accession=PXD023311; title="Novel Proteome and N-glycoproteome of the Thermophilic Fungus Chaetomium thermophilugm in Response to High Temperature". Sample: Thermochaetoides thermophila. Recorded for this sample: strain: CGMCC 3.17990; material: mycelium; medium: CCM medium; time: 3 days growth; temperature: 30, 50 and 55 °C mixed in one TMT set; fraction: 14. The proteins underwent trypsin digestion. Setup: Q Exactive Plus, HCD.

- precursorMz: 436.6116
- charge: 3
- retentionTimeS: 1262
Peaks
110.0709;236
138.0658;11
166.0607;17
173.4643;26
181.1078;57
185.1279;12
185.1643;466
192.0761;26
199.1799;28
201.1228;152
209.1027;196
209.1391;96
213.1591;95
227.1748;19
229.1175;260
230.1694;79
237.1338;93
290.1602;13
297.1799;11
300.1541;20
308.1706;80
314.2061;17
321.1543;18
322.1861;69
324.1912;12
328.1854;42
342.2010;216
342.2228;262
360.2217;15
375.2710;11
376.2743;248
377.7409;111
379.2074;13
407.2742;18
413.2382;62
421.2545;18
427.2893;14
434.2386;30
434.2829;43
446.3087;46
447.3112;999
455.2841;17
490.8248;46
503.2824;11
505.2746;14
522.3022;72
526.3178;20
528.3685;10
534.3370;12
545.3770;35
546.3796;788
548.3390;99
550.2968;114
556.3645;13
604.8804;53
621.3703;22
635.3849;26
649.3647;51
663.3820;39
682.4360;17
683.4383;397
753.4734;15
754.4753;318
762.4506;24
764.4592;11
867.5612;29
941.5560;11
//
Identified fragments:
376.2743	y1+
447.3112	y2+
546.3796	y3+
683.4383	y4+
342.2228	y4++
754.4753	y5+
377.7409	y5++
867.5612	y6+
434.2829	y6++
490.8248	y7++
548.3390	y8++
604.8804	y9++
213.1591	b2+
328.1854	b3+
762.4506	b7+
528.3685	y3-H2O+
185.1643	a2+
181.1078	int. AH-CO
185.1279	int. IA
199.1799	int. LI-CO
201.1228	int. LD-CO
209.1027	int. AH
209.1391	int. HV-CO
227.1748	int. LI
229.1175	int. LD
237.1338	int. HV
308.1706	int. AHV
322.1861	int. IAH
342.2010	int. LDL
379.2074	int. AHVA
413.2382	int. DLIA
421.2545	int. IAHV
455.2841	int. LDLI
110.0709	imm. H
230.1694	intact tag
Candidates:
* VLDLIAHVAK[TMT6plex]: confident, 99%
Elemental formula: C58[13C]4H107N14[15N]O15
Calculated monoisotopic mass: 1306.8176 Da
Share of listed intensity explained: 88%
From protein: Glyceraldehyde-3-phosphate dehydrogenase (CTHT_0004880, G0RXZ8)
Residues: 323-332
Organism: Chaetomium thermophilum
Neutral mass: 1306.813 Da
Order taken from the database: none